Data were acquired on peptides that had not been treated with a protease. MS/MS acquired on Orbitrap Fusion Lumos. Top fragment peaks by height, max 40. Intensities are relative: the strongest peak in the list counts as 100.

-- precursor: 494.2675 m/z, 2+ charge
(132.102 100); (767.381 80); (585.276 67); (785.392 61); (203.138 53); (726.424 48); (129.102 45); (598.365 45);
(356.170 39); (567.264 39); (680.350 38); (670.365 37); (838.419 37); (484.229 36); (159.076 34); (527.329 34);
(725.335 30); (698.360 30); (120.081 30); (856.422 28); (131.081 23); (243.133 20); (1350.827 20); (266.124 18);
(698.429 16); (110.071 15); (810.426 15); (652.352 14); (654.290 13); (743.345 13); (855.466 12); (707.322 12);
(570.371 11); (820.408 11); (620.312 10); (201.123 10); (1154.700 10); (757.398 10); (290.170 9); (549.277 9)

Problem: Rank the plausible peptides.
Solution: FAHQTISAL - near certain

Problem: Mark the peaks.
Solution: 132.10 y1; 767.38 b7-H2O; 585.28 b5; 785.39 b7; 203.14 y2; 356.17 b3; 567.26 b5-H2O; 680.35 b6-H2O; 670.37 a6; 838.42 b8-H2O; 484.23 b4; 159.08 internal SA; 698.36 b6; 120.08 F immonium; 856.42 b8; 131.08 internal SA-CO; 266.12 internal HQ; 110.07 H immonium; 201.12 internal IS; 757.40 a7; 290.17 y3

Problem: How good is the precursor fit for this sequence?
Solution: The calculated m/z equals 494.2665; accordingly, the error equals +1.9 ppm.